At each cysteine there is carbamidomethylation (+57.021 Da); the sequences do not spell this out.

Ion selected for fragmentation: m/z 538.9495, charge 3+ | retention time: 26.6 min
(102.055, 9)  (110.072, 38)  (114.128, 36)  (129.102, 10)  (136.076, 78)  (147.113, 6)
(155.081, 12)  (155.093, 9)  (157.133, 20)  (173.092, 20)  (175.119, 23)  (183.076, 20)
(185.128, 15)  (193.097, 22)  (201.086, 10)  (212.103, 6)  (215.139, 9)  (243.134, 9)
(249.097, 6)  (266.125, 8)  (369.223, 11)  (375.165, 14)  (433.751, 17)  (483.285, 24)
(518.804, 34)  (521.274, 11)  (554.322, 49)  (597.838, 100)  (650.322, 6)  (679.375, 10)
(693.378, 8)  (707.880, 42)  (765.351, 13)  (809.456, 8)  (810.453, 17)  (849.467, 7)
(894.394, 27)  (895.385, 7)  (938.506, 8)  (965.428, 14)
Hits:
1) EAGYSAAVGVGQRPPR - 99%
PTMs: none; Chemical formula: C69H111N23O22; Error: -0.5 ppm; Share of listed intensity explained: 58%; Cleavages seen: 9 of 15; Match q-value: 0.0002; Protein's organism: Mus musculus; Order taken from the database: E1-A2, G9-R13
Peak annotations: 175.119 y1; 369.223 y3; 433.751 y8^2; 483.285 y9^2; 518.804 y10^2; 554.322 y11^2; 597.838 y12^2; 679.375 y13^2; 707.880 y14^2; 201.086 b2; 693.378 y6-17; 849.467 y8-17; 183.076 b2-18; 102.055 a1; 173.092 a2; 136.076 immonium Y

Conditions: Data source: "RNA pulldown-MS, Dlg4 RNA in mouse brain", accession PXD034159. Species: Mus musculus. Experimental condition: material: brain lysate; extract: RNA pulldown eluate (biotin elution). Digestion protease: trypsin. Mass spectrometer used: Q Exactive HF.